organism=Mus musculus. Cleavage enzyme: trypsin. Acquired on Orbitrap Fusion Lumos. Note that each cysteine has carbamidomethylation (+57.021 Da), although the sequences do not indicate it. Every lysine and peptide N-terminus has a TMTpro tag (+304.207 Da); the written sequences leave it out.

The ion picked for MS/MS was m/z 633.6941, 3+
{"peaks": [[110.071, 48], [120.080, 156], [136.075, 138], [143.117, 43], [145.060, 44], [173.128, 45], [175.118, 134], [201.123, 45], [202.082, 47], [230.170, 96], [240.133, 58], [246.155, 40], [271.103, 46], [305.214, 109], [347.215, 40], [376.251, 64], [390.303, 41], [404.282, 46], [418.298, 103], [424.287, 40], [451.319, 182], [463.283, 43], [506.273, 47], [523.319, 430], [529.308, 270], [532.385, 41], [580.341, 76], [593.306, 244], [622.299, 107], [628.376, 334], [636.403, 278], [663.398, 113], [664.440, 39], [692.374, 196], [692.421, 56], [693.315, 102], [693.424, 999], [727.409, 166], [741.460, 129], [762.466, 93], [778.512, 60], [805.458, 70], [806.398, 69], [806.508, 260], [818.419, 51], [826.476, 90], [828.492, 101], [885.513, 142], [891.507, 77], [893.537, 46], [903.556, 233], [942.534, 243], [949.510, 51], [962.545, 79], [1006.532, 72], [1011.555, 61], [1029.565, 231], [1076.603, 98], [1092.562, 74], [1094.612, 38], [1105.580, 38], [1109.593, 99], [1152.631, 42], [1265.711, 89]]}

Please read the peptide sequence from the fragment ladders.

The precursor m/z of 633.6941 at charge 3+ translates to a neutral mass of 1898.060 Da.

For the y series, read from the C-terminus and start from water plus a proton (19.018):
y1 175.118: +156.100 = R
y2 246.155: +71.037 = A
y4 506.273: +260.118 = possibly L/I + M(+15.99), or P + Y (order not shown)
y5 593.306: +87.033 = S
y6 692.374: +99.068 = V
y7 805.458: +113.084 = L/I
y9 949.510: +144.052 = possibly G + S (order not shown)
y10 1006.532: +57.022 = G
Step from the last y ion to MH+: 892.54 = residues left unassigned

b ladder, starting at 1.007 for a proton, read from the N-terminus:
b2 523.319: +522.312 = possibly A + F, after taking off the terminal +304.21 (order not shown)
b3 636.403: +113.084 = L/I
b4 693.424: +57.021 = G
b5 806.508: +113.084 = L/I
b6 893.537: +87.029 = S
b 1094.612: +201.075 = possibly N + S (order not shown)

These singly charged ions give only part of the sequence: [522.312 Da]LGLSG[144.052 Da]LVS[260.118 Da]AR. Any L could be I.

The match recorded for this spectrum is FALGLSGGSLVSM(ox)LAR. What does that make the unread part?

Gap 522.312 -> (tmtpro)-FA (522.313)
Gap 144.052 -> GS (144.053)
Gap 260.118 -> M(ox)L (260.119)
Whole peptide: calculated 1898.062 Da, measured 1898.060.

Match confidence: high
Fragment ions: {"693.424": "b4", "523.319": "b2", "628.376": "y6-CH4SO", "636.403": "b3", "529.308": "y5-CH4SO", "806.508": "b5", "593.306": "y5", "942.534": "y10-CH4SO", "1029.565": "y11-CH4SO", "692.374": "y6", "120.080": "immonium F", "885.513": "y9-CH4SO", "175.118": "y1", "741.460": "y7-CH4SO", "305.214": "whole tag", "828.492": "y8-CH4SO", "1076.603": "b9-H2O", "1006.532": "y10", "805.458": "y7", "778.512": "a5", "949.510": "y9", "202.082": "int SGG", "506.273": "y4", "893.537": "b6", "173.128": "int LS-CO", "201.123": "int LS", "145.060": "int SG", "424.287": "a1", "246.155": "y2", "1094.612": "b9"}